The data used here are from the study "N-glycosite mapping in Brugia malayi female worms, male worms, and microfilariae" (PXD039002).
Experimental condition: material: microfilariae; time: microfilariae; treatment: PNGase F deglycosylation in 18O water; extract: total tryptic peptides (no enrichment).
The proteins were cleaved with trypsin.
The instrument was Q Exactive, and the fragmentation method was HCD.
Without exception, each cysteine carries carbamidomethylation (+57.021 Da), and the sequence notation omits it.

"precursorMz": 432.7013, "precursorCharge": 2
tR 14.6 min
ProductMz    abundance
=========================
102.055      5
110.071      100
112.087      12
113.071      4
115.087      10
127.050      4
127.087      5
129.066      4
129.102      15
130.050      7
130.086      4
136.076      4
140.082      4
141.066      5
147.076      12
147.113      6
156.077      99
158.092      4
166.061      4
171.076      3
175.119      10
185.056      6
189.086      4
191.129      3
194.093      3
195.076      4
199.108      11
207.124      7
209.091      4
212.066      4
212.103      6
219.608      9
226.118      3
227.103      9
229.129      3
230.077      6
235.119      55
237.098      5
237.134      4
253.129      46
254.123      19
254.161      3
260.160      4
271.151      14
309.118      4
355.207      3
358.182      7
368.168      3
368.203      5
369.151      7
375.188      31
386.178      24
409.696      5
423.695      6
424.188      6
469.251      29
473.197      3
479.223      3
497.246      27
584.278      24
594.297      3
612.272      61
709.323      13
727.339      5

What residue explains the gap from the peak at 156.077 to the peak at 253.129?
The gap is 97.052, which matches proline (P), residue mass 97.053.

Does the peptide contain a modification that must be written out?
Negative.

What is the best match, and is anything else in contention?
DNRPEPH, probability 0.95

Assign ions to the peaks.
102.055 → imm E
110.071 → imm H
112.087 → imm R-NH3
156.077 → y1+
199.108 → int(PE-CO)
209.091 → int(PE-H2O)
212.066 → b2-H2O+
227.103 → int(PE)
230.077 → b2+
235.119 → y2-H2O+
253.129 → y2+
254.161 → int(RP)
271.151 → int(NR)
358.182 → a3+
368.168 → b3-H2O+
368.203 → int(NRP)
369.151 → b3-NH3+
375.188 → y6++
386.178 → b3+
423.695 → parent-H2O++
424.188 → parent-NH3++
479.223 → y4+
497.246 → int(NRPE)
584.278 → a5+
612.272 → b5+
709.323 → b6+

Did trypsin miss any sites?
Zero.

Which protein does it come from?
Cathepsin L-like cysteine proteinase (CPL-6, Q6E7B6), residues 65 to 71 (shared; other genes: 4).

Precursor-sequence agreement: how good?
Theory gives m/z 432.7016; the error is then -0.6 ppm.

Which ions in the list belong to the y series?
y1, y2, y4 and y6.